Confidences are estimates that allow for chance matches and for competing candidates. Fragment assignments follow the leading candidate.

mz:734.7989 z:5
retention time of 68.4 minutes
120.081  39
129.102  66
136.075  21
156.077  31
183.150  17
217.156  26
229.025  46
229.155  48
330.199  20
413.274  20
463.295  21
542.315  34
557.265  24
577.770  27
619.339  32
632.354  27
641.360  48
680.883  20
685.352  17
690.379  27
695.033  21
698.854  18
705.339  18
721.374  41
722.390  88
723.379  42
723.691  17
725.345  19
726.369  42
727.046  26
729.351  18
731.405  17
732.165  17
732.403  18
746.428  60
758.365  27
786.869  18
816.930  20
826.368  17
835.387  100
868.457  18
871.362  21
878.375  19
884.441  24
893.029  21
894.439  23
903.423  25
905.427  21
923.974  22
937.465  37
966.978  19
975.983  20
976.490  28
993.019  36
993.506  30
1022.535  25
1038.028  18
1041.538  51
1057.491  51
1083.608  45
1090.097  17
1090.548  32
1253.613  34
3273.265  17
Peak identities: 229.16 (y2) | 542.32 (b10^2+) | 632.35 (b12-18^2+) | 641.36 (b12^2+) | 680.88 (b13-18^2+) | 722.39 (y15^2+) | 727.05 (y22^3+) | 746.43 (b14^2+) | 993.02 (y20^2+) | 1022.54 (y10) | 1041.54 (y21^2+) | 1083.61 (b10)
Suggested sequence: KRLLEGSLGEPTPLPPPTSQQPPVGAPHRASGTSPL, 60%
Neutral mass: 3668.958 Da

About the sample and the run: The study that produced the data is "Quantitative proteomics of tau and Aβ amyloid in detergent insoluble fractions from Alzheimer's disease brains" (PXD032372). Material from Homo sapiens was analysed. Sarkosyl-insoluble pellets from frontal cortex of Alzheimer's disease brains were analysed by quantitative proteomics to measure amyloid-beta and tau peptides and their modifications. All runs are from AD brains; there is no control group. Sample details: material: frontal cortex; clinical group: Alzheimer's disease. The protein sample was treated with Lys-N for digestion. MS2 spectra: HCD, acquired on Orbitrap Eclipse.